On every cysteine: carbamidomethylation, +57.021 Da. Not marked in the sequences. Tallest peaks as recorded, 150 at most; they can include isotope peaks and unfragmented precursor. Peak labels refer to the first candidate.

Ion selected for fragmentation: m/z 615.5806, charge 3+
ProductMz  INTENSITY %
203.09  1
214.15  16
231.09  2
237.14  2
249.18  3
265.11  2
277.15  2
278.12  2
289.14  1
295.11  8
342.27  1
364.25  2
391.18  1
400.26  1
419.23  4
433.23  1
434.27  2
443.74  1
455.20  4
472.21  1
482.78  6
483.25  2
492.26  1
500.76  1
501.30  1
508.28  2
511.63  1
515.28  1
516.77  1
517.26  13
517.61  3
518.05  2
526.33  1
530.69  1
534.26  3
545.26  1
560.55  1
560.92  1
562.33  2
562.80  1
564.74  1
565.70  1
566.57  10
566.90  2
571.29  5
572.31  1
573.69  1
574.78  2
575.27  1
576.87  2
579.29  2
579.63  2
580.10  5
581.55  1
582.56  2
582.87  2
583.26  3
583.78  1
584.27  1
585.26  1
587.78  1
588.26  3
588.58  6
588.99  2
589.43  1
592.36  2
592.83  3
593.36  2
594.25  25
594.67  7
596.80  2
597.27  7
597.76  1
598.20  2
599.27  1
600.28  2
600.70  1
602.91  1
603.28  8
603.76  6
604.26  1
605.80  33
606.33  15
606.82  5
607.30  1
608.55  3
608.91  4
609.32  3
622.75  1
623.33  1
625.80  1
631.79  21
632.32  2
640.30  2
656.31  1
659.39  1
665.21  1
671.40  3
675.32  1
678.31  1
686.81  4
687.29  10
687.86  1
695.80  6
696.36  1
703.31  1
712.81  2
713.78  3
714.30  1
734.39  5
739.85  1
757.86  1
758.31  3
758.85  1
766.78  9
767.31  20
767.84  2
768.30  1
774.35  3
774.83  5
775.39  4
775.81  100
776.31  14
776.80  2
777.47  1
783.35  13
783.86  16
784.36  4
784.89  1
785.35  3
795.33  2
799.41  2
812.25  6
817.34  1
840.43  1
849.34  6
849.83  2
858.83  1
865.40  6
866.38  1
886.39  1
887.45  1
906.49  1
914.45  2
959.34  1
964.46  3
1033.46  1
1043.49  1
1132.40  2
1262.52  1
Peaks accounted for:
775.81 → y15++
594.25 → y12-H2O++
631.79 → y13++
783.86 → b14-H2O++
517.26 → y10++ or y6-NH3+
687.29 → y14-NH3++ or y14-H2O++
566.57 → y16+++ or y11-NH3++
766.78 → y15-H2O++
295.11 → b2+
603.28 → y12++
849.34 → y16++
812.25 → b7+
695.80 → y14++
455.20 → b3+
419.23 → y5+
534.26 → y6+
583.26 → b4+
713.78 → b12++
671.40 → y7+
277.15 → b2-H2O+
574.78 → y11++
Peptide: FM[Oxidation]CQGGDFTNHDGTGGK - 0.99
Mass error: -2.9 ppm | Share of listed intensity explained: 43% | Precursor neutral mass: 1843.720 Da | Residues whose order the peaks leave open: F8-N10, G13-K17

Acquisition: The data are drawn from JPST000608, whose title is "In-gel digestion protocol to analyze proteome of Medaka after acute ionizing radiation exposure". Chloroform/methanol/water homogenization, SDS-PAGE, each lane cut into 10 sections, in-gel DTT/iodoacetamide reduction-alkylation and trypsin digestion; nanoLC C18 PepMap 90 min gradient, Orbitrap Fusion, ion-trap CID MS2 top-speed. The protein sample was treated with trypsin for digestion. Fragments were measured at unit resolution, so match them within 0.5 m/z.